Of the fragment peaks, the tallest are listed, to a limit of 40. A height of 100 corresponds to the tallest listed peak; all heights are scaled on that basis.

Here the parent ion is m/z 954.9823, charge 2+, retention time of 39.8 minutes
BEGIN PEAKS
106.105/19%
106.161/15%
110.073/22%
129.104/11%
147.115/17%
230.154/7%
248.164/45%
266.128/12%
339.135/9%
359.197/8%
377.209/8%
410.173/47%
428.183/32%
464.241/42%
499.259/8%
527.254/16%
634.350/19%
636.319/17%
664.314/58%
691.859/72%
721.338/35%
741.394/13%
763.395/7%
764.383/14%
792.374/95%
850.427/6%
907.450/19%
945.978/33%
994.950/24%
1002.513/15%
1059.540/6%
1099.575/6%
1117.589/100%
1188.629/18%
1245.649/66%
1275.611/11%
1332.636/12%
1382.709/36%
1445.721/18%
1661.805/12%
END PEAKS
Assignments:
* 147.115 = y1
* 248.164 = y2
* 377.209 = y3
* 464.241 = y4
* 634.350 = y6
* 763.395 = y7
* 850.427 = y8
* 907.450 = y9
* 1117.589 = y11
* 1188.629 = y12
* 1245.649 = y13
* 1382.709 = y14
* 691.859 = y14++
* 741.394 = y15++
* 428.183 = b5
* 527.254 = b6
* 664.314 = b7
* 721.338 = b8
* 792.374 = b9
* 1002.513 = b11
* 1059.540 = b12
* 1275.611 = b14
* 1332.636 = b15
* 1445.721 = b16
* 1661.805 = b18
* 129.104 = y1-H2O
* 230.154 = y2-H2O
* 359.197 = y3-H2O
* 1099.575 = y11-H2O
* 339.135 = b4-H2O
* 410.173 = b5-H2O
* 499.259 = a6
* 636.319 = a7
* 764.383 = a9
* 945.978 = precursor-H2O++
* 266.128 = internal HGA
* 110.073 = immonium H
Peptide candidates:
* [Gln->pyro-Glu]-QGTSAVHGAPLGSEGISETK (99%)
Formula: C80H129N23O31
Calculated mass: 1907.9225 Da
Bonds covered: 14 of 19
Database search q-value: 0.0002
Protein: Transketolase (tkt, A0A1D2K664)
Precursor neutral mass: 1907.950 Da

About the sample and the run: Conditions of this sample: material: bacterial cells; medium: meat simulation medium; time: exponential growth phase. Peptides were produced with trypsin as the protease. Spectra were acquired by HCD fragmentation; the instrument was Q Exactive HF-X.